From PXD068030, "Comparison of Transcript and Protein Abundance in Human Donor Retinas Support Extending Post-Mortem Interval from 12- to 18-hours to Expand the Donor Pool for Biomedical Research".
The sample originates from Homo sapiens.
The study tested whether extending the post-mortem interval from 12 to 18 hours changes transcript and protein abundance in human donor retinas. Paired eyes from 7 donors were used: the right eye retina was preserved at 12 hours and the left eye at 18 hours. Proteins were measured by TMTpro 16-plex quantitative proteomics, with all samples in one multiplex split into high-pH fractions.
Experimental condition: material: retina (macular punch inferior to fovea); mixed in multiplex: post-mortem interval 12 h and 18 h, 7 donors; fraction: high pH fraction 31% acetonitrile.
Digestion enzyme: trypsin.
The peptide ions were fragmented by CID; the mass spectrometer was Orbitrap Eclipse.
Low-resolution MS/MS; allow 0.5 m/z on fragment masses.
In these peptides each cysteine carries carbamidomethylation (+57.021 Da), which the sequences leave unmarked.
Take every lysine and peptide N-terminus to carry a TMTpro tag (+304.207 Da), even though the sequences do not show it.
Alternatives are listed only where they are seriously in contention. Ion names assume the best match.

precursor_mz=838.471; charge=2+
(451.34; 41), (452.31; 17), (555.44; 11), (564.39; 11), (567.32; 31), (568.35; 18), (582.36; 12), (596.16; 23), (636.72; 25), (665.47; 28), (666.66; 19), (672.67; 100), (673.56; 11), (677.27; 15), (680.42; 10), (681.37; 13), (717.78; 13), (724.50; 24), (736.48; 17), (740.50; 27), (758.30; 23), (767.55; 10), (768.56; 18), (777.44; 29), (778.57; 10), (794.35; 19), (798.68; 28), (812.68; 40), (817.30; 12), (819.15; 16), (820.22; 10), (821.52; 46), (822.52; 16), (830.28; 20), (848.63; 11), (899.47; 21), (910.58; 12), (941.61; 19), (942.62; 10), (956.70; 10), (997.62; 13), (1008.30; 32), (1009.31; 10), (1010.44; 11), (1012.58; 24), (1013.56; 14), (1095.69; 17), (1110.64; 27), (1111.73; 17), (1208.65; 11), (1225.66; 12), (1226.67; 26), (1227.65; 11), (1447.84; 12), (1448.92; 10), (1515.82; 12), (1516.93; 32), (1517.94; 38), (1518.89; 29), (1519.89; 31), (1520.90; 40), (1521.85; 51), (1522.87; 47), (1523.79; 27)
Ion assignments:
y1 +K 451.34
y2 +M 582.36
y7++ 555.44
b2 +FD 567.32
b3 +L 680.42
b4 +S 767.55
b8 1225.66
y2-H2O 564.39
b8-NH3 1208.65
Best hit: FDLSAQQMK (0.90)
Modified residues: only the fixed ones | Elemental formula: C62[13C]14H124N14[15N]4O21S | Monoisotopic mass: 1674.9260 Da | Explained intensity: 11% | Bonds covered: 5 of 8 | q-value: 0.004 | Species: Homo sapiens | Residues whose order the peaks leave open: F1-D2, A5-Q7